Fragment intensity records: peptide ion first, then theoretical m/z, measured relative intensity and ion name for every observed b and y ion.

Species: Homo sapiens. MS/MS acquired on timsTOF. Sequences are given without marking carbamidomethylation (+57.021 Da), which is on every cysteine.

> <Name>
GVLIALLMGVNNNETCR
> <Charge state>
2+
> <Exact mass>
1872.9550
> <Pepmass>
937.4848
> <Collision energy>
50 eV
"mass/charge","Relative intensity","Annotation"
"454.302","92","b5"
"567.386","76","b6"
"680.471","54","b7"
"811.511","65","b8"
"907.369","90","y7"
"1006.437","100","y8"
"1063.458","10","y9"
"1194.499","82","y10"
"1420.667","42","y12"
END

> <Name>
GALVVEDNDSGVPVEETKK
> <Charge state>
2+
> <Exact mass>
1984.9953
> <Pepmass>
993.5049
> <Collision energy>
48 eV
"mass/charge","Relative intensity","Annotation"
"341.218","44","b4"
"376.255","60","y3"
"440.287","100","b5"
"505.298","68","y4"
"634.341","90","y5"
"684.356","27","b7"
"830.462","55","y7"
"913.426","83","b9"
"986.552","27","y9"
"1073.584","48","y10"
"1417.681","16","y13"
END

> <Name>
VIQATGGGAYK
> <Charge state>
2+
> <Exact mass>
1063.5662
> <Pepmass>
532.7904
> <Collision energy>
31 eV
"mass/charge","Relative intensity","Annotation"
"310.176","88","y2"
"341.218","47","b3"
"381.213","38","y3"
"412.255","45","b4"
"438.235","56","y4"
"495.256","19","y5"
"552.278","76","y6"
"653.325","100","y7"
"724.362","87","y8"
"852.421","69","y9"
"918.468","26","b10"
END

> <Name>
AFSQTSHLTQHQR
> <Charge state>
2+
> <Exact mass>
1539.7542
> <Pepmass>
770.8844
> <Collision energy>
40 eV
"mass/charge","Relative intensity","Annotation"
"440.236","11","y3"
"669.343","59","y5"
"759.342","100","b7"
"782.427","56","y6"
"919.486","52","y7"
END

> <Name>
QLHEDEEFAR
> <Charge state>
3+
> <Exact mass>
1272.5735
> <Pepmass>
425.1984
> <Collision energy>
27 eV
"mass/charge","Relative intensity","Annotation"
"246.156","65","y2"
"379.209","69","b3"
"393.224","91","y3"
"508.251","53","b4"
"522.267","62","y4"
"623.278","40","b5"
"651.310","67","y5"
"766.337","55","y6"
"895.379","100","y7"
END

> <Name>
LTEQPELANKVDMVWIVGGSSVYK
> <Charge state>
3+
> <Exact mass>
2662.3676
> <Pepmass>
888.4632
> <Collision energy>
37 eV
"mass/charge","Relative intensity","Annotation"
"215.139","70","b2"
"455.256","38","y9++"
"472.240","56","b4"
"496.277","30","y4"
"548.295","73","y10++"
"612.335","42","b11++"
"640.330","94","y6"
"697.352","65","y7"
"698.336","35","b6"
"735.369","39","b13++"
"784.903","33","b14++"
"796.420","100","y8"
"811.420","46","b7"
"909.504","48","y9"
"996.500","29","b9"
"1095.583","24","y10"
"1096.575","40","y20++"
"1194.652","28","y11"
"1225.125","55","y22++"
"1325.692","35","y12"
"1440.719","16","y13"
END

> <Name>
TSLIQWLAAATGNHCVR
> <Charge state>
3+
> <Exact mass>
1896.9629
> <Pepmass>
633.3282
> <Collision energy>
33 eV
"mass/charge","Relative intensity","Annotation"
"189.087","94","b2"
"302.171","47","b3"
"415.255","34","b4"
"422.198","72","y7++"
"434.218","59","y3"
"457.717","83","y8++"
"528.754","99","y10++"
"543.314","46","b5"
"571.277","42","y4"
"585.296","89","y11++"
"678.336","64","y12++"
"685.320","82","y5"
"729.393","66","b6"
"742.341","55","y6"
"742.365","51","y13++"
"798.907","80","y14++"
"843.389","100","y7"
"855.449","62","y15++"
"914.426","54","y8"
"985.463","27","y9"
"1055.588","20","b10"
"1056.500","76","y10"
"1169.584","86","y11"
"1355.664","47","y12"
END

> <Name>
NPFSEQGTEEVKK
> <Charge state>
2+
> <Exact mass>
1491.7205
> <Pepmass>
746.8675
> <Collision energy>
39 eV
"mass/charge","Relative intensity","Annotation"
"359.171","32","b3"
"446.203","77","b4"
"503.319","47","y4"
"575.246","51","b5"
"790.430","70","y7"
"918.489","25","y8"
"990.416","100","b9"
"1047.532","77","y9"
"1119.459","70","b10"
"1134.564","11","y10"
"1218.527","47","b11"
"1378.685","64","y12"
END

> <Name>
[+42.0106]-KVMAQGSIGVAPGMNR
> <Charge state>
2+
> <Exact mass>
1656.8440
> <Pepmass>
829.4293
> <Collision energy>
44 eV
"mass/charge","Relative intensity","Annotation"
"270.181","52","b2"
"472.259","84","b4"
"645.314","84","y6"
"744.371","100","b7"
"744.382","74","y7"
"857.455","47","b8"
"1388.677","73","y14"
END

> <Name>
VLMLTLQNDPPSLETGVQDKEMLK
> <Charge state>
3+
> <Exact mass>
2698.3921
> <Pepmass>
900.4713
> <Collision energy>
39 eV
"mass/charge","Relative intensity","Annotation"
"344.200","42","b3"
"391.237","49","y3"
"457.284","29","b4"
"558.332","37","b5"
"574.803","72","y10++"
"648.375","73","y5"
"671.416","29","b6"
"799.475","6","b7"
"836.435","100","y15++"
"891.460","47","y7"
"893.948","49","y16++"
"950.970","43","y17++"
"1014.999","70","y18++"
"1028.544","34","b9"
"1071.541","70","y19++"
"1122.065","41","y20++"
"1148.598","28","y10"
"1178.607","44","y21++"
"1244.127","60","y22++"
END

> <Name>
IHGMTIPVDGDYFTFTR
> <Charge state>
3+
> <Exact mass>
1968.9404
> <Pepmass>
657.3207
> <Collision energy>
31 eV
"mass/charge","Relative intensity","Annotation"
"308.172","51","b3"
"375.702","53","b7++"
"423.235","30","y3"
"439.212","35","b4"
"524.283","71","y4"
"540.260","29","b5"
"568.774","34","b11++"
"650.306","44","b12++"
"653.344","100","b6"
"659.309","65","y11++"
"671.351","55","y5"
"750.397","25","b7"
"834.414","30","y6"
"849.465","54","b8"
"1006.463","46","y8"
"1121.490","36","y9"
END

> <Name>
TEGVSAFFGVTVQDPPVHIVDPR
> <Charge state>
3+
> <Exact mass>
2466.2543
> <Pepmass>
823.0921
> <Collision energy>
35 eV
"mass/charge","Relative intensity","Annotation"
"272.172","33","y2"
"288.119","45","b3"
"387.187","32","b4"
"387.199","36","y3"
"474.219","51","b5"
"599.351","100","y5"
"692.325","38","b7"
"736.410","60","y6"
"736.896","54","y13++"
"814.941","20","y15++"
"835.478","22","y7"
"888.476","36","y16++"
"934.963","45","b18++"
"962.010","30","y17++"
"997.528","35","y18++"
"1041.044","39","y19++"
"1096.531","44","b11"
"1098.552","25","b21++"
"1144.611","22","y10"
END